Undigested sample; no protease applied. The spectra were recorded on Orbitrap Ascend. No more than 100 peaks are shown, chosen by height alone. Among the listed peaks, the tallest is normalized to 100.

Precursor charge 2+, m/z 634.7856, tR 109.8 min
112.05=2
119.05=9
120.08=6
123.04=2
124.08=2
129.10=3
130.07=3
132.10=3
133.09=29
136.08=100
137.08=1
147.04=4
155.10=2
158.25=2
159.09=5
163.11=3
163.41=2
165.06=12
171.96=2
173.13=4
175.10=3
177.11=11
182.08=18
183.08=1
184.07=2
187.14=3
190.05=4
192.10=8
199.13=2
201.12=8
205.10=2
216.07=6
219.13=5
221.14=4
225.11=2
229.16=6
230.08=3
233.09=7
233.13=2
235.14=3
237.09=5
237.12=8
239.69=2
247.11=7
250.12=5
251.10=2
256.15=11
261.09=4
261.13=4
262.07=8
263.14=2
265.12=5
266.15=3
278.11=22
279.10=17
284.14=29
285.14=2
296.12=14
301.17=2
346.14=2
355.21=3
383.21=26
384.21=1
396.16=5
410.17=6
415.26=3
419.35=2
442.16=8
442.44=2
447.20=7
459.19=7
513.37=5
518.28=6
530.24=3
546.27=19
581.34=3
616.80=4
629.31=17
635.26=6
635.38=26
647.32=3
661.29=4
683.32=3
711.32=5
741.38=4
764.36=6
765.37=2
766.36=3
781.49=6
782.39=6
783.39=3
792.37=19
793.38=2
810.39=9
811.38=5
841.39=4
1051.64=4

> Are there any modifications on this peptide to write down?
No, there is none to report.

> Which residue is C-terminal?
Y, tyrosine.

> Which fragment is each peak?
182.08 → y1+ +Y
296.12 → y2+ +N
459.19 → y3+ +Y
841.39 → y6+ +PWV
265.12 → b2+ +YT
711.32 → b5+ +YPW
810.39 → b6+ +V
278.11 → y2-H2O+
279.10 → y2-NH3+
442.16 → y3-NH3+
247.11 → b2-H2O+
410.17 → b3-H2O+
792.37 → b6-H2O+
237.12 → a2+
683.32 → a5+
782.39 → a6+
383.21 → int PWV
447.20 → int YPW
546.27 → int YPWV
136.08 → Y immonium
159.09 → W immonium
137.08 → Y immonium iso1
183.08 → y1+ iso1
384.21 → int PWV iso1
783.39 → a6+ iso1
793.38 → b6-H2O+ iso1

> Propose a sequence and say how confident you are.
YTYPWVYNY (confidence 99%)

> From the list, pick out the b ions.
b2, b5 and b6.

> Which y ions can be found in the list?
y1, y2, y3 and y6.